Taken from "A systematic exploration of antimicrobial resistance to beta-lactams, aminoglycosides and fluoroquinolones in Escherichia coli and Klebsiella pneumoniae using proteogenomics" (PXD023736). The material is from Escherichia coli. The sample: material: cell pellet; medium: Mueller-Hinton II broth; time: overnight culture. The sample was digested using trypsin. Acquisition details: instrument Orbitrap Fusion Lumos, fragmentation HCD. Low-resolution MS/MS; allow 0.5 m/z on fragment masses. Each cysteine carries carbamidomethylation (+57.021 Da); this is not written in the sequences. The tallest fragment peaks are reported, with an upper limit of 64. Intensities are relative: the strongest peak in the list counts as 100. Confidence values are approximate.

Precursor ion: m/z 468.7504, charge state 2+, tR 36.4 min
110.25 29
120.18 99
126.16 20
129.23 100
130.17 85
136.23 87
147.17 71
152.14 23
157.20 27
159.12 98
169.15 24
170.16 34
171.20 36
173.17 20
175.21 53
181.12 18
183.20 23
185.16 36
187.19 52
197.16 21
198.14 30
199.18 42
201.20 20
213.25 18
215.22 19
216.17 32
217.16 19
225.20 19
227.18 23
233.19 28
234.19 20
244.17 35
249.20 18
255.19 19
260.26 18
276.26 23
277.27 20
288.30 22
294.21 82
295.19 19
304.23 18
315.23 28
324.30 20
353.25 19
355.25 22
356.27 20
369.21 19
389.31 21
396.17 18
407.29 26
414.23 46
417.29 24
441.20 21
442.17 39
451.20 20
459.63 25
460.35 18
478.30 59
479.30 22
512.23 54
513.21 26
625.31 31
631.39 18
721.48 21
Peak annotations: 147.17: y1, 294.21: y2, 407.29: y3, 478.30: y4, 721.48: y6, 216.17: b2, 129.23: y1-18, 276.26: y2-18, 389.31: y3-18, 198.14: b2-18, 199.18: b2-17, 255.19: b3-18, 441.20: b4-18, 120.18: Imm-F, 159.12: Imm-W, 479.30: y4 M+1
Sequences that fit:
#1 QSGWALFK: 0.99
Mods: none
Precursor mass error: -0.3 ppm
Intensity explained: 36%
Cleavages seen: 5 of 7
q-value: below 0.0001
Protein: Galactose-proton symporter (galP, P0AEP1)
Neutral mass: 935.486 Da
Residues the ladder does not order: Q1-S2, G3-W4